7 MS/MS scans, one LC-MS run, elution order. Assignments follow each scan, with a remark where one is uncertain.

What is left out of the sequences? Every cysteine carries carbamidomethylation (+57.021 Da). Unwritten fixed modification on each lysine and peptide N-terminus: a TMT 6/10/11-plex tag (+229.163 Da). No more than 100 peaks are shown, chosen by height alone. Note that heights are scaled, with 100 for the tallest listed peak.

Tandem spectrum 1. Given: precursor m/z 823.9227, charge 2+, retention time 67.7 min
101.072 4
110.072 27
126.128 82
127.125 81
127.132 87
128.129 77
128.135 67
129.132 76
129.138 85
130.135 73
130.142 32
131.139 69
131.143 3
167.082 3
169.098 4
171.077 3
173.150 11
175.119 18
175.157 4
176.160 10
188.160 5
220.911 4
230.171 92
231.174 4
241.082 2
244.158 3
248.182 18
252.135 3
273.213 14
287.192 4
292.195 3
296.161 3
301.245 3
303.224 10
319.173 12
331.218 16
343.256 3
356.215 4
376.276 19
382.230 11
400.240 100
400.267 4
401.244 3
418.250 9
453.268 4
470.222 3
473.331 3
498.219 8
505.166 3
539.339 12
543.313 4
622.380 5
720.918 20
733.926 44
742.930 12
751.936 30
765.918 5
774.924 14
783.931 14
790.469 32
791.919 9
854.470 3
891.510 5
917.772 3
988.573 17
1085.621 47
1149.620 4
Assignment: TS[+79.9663]PPTPAM[+15.9949]YK
Estimated confidence: fairly confident
Molecular formula: C65[13C]8H118N13[15N]2O23PS
Calculated mass: 1645.8192 Da
Error: +7.0 ppm
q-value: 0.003
Organism: Mus musculus
Residues the ladder does not order: P3-T5, P6-M8
Marked peaks:
376.276 → y1
539.339 → y2
854.470 → y5
1149.620 → y8
331.218 → b1
498.219 → b2
622.380 → y3-CH4SO
790.469 → y5-CH4SO
891.510 → y6-CH4SO
988.573 → y7-CH4SO
1085.621 → y8-CH4SO
400.240 → b2-H3PO4
303.224 → a1
470.222 → a2
774.924 → prec-H3PO4++
791.919 → prec-CH4SO++
296.161 → internal PPT
230.171 → cleaved tag
126.128 → tag reporter
127.125 → tag reporter
127.132 → tag reporter
128.129 → tag reporter
128.135 → tag reporter
129.132 → tag reporter
129.138 → tag reporter
130.135 → tag reporter
130.142 → tag reporter
131.139 → tag reporter
131.143 → tag reporter
231.174 → cleaved tag isotope
401.244 → b2-H3PO4 isotope

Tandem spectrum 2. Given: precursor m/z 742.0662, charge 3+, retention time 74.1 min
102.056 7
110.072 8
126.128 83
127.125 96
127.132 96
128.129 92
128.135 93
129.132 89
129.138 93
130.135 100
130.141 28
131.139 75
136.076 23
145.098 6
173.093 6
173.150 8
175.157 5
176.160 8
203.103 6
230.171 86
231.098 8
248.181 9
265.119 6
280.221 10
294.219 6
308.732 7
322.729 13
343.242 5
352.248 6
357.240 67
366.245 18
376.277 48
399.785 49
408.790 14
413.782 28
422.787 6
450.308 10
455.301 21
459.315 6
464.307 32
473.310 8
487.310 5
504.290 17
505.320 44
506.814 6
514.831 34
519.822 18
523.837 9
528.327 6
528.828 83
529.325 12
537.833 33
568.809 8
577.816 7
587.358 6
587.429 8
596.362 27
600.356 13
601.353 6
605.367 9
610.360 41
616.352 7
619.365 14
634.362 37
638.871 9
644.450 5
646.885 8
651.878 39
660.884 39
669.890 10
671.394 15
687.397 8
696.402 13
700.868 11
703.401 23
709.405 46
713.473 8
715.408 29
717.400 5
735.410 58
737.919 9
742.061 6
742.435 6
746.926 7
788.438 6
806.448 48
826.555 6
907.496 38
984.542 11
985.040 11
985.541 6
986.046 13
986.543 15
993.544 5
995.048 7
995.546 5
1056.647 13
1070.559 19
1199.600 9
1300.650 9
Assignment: KGS[+79.9663]ITEYTATEEK
Estimated confidence: fairly confident
Could also be: KGSIT[+79.9663]EYTATEEK (doubtful)
Molecular formula: C86[13C]12H162N18[15N]3O34P
Calculated mass: 2223.1644 Da
Error: +5.5 ppm
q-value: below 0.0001
Organism: Mus musculus
Residues the ladder does not order: S3-I4
Marked peaks for the leading candidate:
376.277 → y1
505.320 → y2
634.362 → y3
735.410 → y4
806.448 → y5
907.496 → y6
1070.559 → y7
1199.600 → y8
1300.650 → y9
587.429 → b1
294.219 → b1++
644.450 → b2
322.729 → b2++
577.816 → b6++
487.310 → y2-H2O
616.352 → y3-H2O
717.400 → y4-H2O
788.438 → y5-H2O
713.473 → b3-H3PO4
357.240 → b3-H3PO4++
826.555 → b4-H3PO4
413.782 → b4-H3PO4++
464.307 → b5-H3PO4++
504.290 → b5-H2O++
1056.647 → b6-H3PO4
528.828 → b6-H3PO4++
568.809 → b6-H2O++
610.360 → b7-H3PO4++
660.884 → b8-H3PO4++
700.868 → b8-H2O++
696.402 → b9-H3PO4++
746.926 → b10-H3PO4++
709.405 → prec-H3PO4+++
742.061 → prec+++
145.098 → internal TA-CO
173.093 → internal TA
203.103 → internal TE-CO
231.098 → internal TE
265.119 → internal YT
102.056 → imm(E)
136.076 → imm(Y)
230.171 → cleaved tag
126.128 → tag reporter
127.125 → tag reporter
127.132 → tag reporter
128.129 → tag reporter
128.135 → tag reporter
129.132 → tag reporter
129.138 → tag reporter
130.135 → tag reporter
130.141 → tag reporter
131.139 → tag reporter
529.325 → b6-H3PO4++ isotope

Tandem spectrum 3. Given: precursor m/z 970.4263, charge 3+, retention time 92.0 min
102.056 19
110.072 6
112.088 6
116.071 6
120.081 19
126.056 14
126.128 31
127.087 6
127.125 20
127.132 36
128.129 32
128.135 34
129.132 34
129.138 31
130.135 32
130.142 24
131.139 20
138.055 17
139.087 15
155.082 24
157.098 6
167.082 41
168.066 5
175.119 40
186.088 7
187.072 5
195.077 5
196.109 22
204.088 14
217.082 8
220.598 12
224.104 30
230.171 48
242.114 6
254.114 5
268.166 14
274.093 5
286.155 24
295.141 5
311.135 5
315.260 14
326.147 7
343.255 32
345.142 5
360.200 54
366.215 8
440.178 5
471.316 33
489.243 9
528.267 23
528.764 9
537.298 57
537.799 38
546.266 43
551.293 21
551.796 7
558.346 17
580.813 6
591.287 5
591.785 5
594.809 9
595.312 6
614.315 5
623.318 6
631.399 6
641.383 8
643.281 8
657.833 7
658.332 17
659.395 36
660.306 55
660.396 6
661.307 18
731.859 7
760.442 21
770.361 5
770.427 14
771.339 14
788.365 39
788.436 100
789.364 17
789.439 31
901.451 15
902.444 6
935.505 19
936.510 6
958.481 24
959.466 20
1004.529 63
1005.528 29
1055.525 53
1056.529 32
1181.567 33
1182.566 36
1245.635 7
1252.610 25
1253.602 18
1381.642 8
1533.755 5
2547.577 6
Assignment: LQSTEFS[+79.9663]PSGSEAGS[+79.9663]PGLQNGEGQR
Estimated confidence: confident
Molecular formula: C111[13C]4H184N33[15N]O50P2
Calculated mass: 2908.2480 Da
Error: +3.1 ppm
Organism: Mus musculus
Residues the ladder does not order: S7-S15, G23-Q24
Marked peaks:
175.119 → y1
360.200 → y3
489.243 → y4
546.266 → y5
660.306 → y6
788.365 → y7
901.451 → y8
958.481 → y9
1055.525 → y10
528.267 → y10++
343.255 → b1
471.316 → b2
558.346 → b3
659.395 → b4
788.436 → b5
935.505 → b6
286.155 → y2-NH3
643.281 → y6-NH3
770.361 → y7-H2O
771.339 → y7-NH3
591.287 → y12-H3PO4++
1252.610 → y13-H3PO4
1381.642 → y14-H3PO4
641.383 → b4-H2O
770.427 → b5-H2O
1004.529 → b7-H3PO4
1245.635 → b10-H3PO4
315.260 → a1
631.399 → a4
760.442 → a5
127.087 → internal PG-CO
155.082 → internal PG
186.088 → internal GQ
187.072 → internal GE
217.082 → internal SE
224.104 → internal PSG-H2O
242.114 → internal PSG
268.166 → internal PGL
345.142 → internal GSEA
102.056 → imm(E)
112.088 → imm(R-NH3)
120.081 → imm(F)
230.171 → cleaved tag
126.128 → tag reporter
127.125 → tag reporter
127.132 → tag reporter
128.129 → tag reporter
128.135 → tag reporter
129.132 → tag reporter
129.138 → tag reporter
130.135 → tag reporter
130.142 → tag reporter
131.139 → tag reporter
528.764 → y10++ isotope
591.785 → y12-H3PO4++ isotope
660.396 → b4 isotope
661.307 → y6 isotope
789.364 → y7 isotope
789.439 → b5 isotope
936.510 → b6 isotope
1005.528 → b7-H3PO4 isotope
1056.529 → y10 isotope

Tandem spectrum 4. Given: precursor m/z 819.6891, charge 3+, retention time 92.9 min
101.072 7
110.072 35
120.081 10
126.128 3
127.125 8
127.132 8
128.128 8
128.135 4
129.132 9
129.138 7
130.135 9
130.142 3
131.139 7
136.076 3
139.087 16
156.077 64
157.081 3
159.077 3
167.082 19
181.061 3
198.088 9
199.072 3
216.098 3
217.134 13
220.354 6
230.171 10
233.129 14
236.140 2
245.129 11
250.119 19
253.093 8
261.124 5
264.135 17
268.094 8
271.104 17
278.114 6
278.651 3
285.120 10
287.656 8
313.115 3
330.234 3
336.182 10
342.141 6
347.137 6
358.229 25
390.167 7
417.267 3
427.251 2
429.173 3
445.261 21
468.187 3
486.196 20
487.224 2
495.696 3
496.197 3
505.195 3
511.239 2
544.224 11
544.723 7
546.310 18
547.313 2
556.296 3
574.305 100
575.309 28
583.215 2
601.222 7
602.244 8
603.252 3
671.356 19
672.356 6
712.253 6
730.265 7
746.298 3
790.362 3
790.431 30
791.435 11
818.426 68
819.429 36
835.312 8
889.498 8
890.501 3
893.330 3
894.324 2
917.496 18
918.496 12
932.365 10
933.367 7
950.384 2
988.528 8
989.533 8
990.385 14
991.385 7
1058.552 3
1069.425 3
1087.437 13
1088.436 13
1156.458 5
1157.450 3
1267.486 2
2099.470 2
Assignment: QSEPFVASQS[+79.9663]PPYEDGSADH
Estimated confidence: fairly confident
Molecular formula: C100[13C]4H151N25[15N]O41P
Calculated mass: 2456.0372 Da
Error: +3.4 ppm
Organism: Mus musculus
Residues the ladder does not order: F5-V6, S8-S10
Marked peaks:
156.077 → y1
271.104 → y2
342.141 → y3
429.173 → y4
486.196 → y5
601.222 → y6
730.265 → y7
893.330 → y8
990.385 → y9
495.696 → y9++
1087.437 → y10
544.224 → y10++
358.229 → b1
445.261 → b2
574.305 → b3
671.356 → b4
917.496 → b6
988.528 → b7
253.093 → y2-H2O
468.187 → y5-H2O
583.215 → y6-H2O
712.253 → y7-H2O
1069.425 → y10-H2O
1156.458 → y11-H3PO4
427.251 → b2-H2O
556.296 → b3-H2O
330.234 → a1
417.267 → a2
546.310 → a3
889.498 → a6
159.077 → internal AS
198.088 → internal SQ-H2O
216.098 → internal SQ
217.134 → internal PF-CO
233.129 → internal PY-CO
245.129 → internal PF
261.124 → internal PY
390.167 → internal PYE
505.195 → internal PYED
602.244 → internal PPYED
101.072 → imm(Q)
110.072 → imm(H)
120.081 → imm(F)
136.076 → imm(Y)
230.171 → cleaved tag
126.128 → tag reporter
127.125 → tag reporter
127.132 → tag reporter
128.128 → tag reporter
128.135 → tag reporter
129.132 → tag reporter
129.138 → tag reporter
130.135 → tag reporter
130.142 → tag reporter
131.139 → tag reporter
157.081 → y1 isotope
496.197 → y9++ isotope
544.723 → y10++ isotope
547.313 → a3 isotope
575.309 → b3 isotope
603.252 → internal PPYED isotope
672.356 → b4 isotope
890.501 → a6 isotope
918.496 → b6 isotope
989.533 → b7 isotope
991.385 → y9 isotope
1088.436 → y10 isotope

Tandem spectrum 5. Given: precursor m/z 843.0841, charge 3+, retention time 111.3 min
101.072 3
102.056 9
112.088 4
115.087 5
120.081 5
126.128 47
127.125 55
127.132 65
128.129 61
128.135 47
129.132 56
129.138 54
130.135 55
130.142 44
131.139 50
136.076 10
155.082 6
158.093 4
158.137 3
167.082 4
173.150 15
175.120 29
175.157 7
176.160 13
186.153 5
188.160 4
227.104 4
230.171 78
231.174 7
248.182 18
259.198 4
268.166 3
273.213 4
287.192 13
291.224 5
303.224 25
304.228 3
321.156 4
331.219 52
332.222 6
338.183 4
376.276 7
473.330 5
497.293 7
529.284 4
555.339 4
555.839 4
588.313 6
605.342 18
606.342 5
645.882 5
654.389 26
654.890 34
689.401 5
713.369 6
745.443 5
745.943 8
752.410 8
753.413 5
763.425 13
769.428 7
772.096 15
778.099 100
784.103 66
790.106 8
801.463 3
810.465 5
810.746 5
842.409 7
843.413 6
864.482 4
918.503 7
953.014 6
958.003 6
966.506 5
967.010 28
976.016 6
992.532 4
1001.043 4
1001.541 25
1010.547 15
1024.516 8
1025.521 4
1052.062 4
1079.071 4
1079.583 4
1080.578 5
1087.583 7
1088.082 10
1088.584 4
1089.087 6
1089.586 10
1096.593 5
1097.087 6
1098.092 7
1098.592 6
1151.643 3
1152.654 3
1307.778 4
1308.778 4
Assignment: TPS[+79.9663]SEEIS[+79.9663]PTKFPGLYR
Estimated confidence: leaning
Could also be: TPSS[+79.9663]EEIS[+79.9663]PTKFPGLYR (doubtful)
Organism: Mus musculus
Marked peaks for the leading candidate:
175.120 → y1
338.183 → y2
605.342 → y5
752.410 → y6
555.339 → y7++
1307.778 → y9
654.389 → y9++
331.219 → b1
158.093 → y1-NH3
321.156 → y2-NH3
588.313 → y5-NH3
645.882 → y9-NH3++
745.443 → y11-H3PO4++
497.293 → b3-H3PO4
713.369 → b5-H3PO4
303.224 → a1
268.166 → internal PGL
102.056 → imm(E)
112.088 → imm(R-NH3)
120.081 → imm(F)
136.076 → imm(Y)
230.171 → cleaved tag
126.128 → tag reporter
127.125 → tag reporter
127.132 → tag reporter
128.129 → tag reporter
128.135 → tag reporter
129.132 → tag reporter
129.138 → tag reporter
130.135 → tag reporter
130.142 → tag reporter
131.139 → tag reporter
231.174 → cleaved tag isotope
304.228 → a1 isotope
332.222 → b1 isotope
555.839 → y7++ isotope
606.342 → y5 isotope
654.890 → y9++ isotope
745.943 → y11-H3PO4++ isotope
753.413 → y6 isotope
1308.778 → y9 isotope

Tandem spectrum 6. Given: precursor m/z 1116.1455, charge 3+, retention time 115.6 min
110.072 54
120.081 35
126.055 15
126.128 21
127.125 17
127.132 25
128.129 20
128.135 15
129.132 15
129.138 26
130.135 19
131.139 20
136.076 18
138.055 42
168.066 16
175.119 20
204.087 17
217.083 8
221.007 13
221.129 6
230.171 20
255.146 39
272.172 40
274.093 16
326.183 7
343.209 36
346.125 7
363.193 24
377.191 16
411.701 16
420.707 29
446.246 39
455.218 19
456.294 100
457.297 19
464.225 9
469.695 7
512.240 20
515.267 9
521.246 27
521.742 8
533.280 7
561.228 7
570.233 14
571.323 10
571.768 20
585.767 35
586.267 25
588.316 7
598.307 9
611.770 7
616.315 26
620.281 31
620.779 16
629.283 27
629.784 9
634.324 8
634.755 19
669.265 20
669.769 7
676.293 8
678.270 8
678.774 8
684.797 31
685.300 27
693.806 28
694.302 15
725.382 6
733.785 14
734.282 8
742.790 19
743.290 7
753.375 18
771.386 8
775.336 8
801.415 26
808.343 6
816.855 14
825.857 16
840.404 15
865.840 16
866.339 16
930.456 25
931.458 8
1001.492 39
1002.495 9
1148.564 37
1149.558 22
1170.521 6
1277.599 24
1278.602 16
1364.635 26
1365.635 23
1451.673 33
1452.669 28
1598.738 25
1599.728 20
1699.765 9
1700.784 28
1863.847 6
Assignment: TDSTHS[+79.9663]SNESEYTFSSEFAETEDIAPR
Estimated confidence: fairly confident
Could also be: TDST[+79.9663]HSSNESEYTFSSEFAETEDIAPR (doubtful)
Molecular formula: C135[13C]4H206N34[15N]O59P
Calculated mass: 3345.4037 Da
Error: +3.3 ppm
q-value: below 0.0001
Organism: Mus musculus
Residues the ladder does not order: T1-D2, S7-N8, Y12-T13, T21-E22
Marked peaks for the leading candidate:
175.119 → y1
272.172 → y2
343.209 → y3
456.294 → y4
571.323 → y5
801.415 → y7
930.456 → y8
1001.492 → y9
1148.564 → y10
1277.599 → y11
1364.635 → y12
1451.673 → y13
1598.738 → y14
446.246 → b2
533.280 → b3
634.324 → b4
771.386 → b5
469.695 → b6++
570.233 → b8++
634.755 → b9++
678.270 → b10++
742.790 → b11++
255.146 → y2-NH3
326.183 → y3-NH3
515.267 → b3-H2O
616.315 → b4-H2O
753.375 → b5-H2O
377.191 → b5-H2O++
840.404 → b6-H3PO4
420.707 → b6-H3PO4++
464.225 → b7-H3PO4++
521.246 → b8-H3PO4++
561.228 → b8-H2O++
1170.521 → b9-H3PO4
585.767 → b9-H3PO4++
629.283 → b10-H3PO4++
669.265 → b10-H2O++
693.806 → b11-H3PO4++
733.785 → b11-H2O++
775.336 → b12-H3PO4++
825.857 → b13-H3PO4++
865.840 → b13-H2O++
217.083 → internal ES
346.125 → internal ESE
110.072 → imm(H)
120.081 → imm(F)
136.076 → imm(Y)
230.171 → cleaved tag
126.128 → tag reporter
127.125 → tag reporter
127.132 → tag reporter
128.129 → tag reporter
128.135 → tag reporter
129.132 → tag reporter
129.138 → tag reporter
130.135 → tag reporter
131.139 → tag reporter
457.297 → y4 isotope
586.267 → b9-H3PO4++ isotope
629.784 → b10-H3PO4++ isotope
669.769 → b10-H2O++ isotope
678.774 → b10++ isotope
694.302 → b11-H3PO4++ isotope
734.282 → b11-H2O++ isotope
743.290 → b11++ isotope
866.339 → b13-H2O++ isotope
931.458 → y8 isotope
1002.495 → y9 isotope
1149.558 → y10 isotope
1278.602 → y11 isotope
1365.635 → y12 isotope
1452.669 → y13 isotope
1599.728 → y14 isotope

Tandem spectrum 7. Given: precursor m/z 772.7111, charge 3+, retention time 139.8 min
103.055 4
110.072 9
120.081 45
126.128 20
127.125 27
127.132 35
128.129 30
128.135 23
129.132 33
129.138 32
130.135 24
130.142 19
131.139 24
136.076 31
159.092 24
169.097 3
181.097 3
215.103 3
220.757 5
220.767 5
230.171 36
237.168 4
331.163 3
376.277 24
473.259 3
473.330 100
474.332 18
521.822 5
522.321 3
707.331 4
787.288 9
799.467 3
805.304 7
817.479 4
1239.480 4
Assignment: SSS[+79.9663]M[+15.9949]SYVDGFIGTWPK
Estimated confidence: doubtful
Could also be: SS[+79.9663]SM[+15.9949]SYVDGFIGTWPK (doubtful); S[+79.9663]SSM[+15.9949]SYVDGFIGTWPK (doubtful)
Organism: Mus musculus
Marked peaks for the leading candidate:
376.277 → y1
473.330 → y2
237.168 → y2++
817.479 → y5
805.304 → b5
1239.480 → b9
799.467 → y5-H2O
473.259 → b3-H3PO4
707.331 → b5-H3PO4
787.288 → b5-H2O
215.103 → internal VD
120.081 → imm(F)
136.076 → imm(Y)
159.092 → imm(W)
230.171 → cleaved tag
126.128 → tag reporter
127.125 → tag reporter
127.132 → tag reporter
128.129 → tag reporter
128.135 → tag reporter
129.132 → tag reporter
129.138 → tag reporter
130.135 → tag reporter
130.142 → tag reporter
131.139 → tag reporter
474.332 → y2 isotope

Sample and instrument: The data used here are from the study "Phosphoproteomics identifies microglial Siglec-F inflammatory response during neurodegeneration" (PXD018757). This sample is of Mus musculus origin. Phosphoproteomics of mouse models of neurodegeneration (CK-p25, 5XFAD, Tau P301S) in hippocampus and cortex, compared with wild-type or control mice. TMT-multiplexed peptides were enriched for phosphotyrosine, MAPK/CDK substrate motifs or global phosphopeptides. Sample conditions: method: TMT labelled, phosphopeptide enrichment, LC-MS/MS. The enzyme used for digestion was trypsin. Dissociation method: HCD.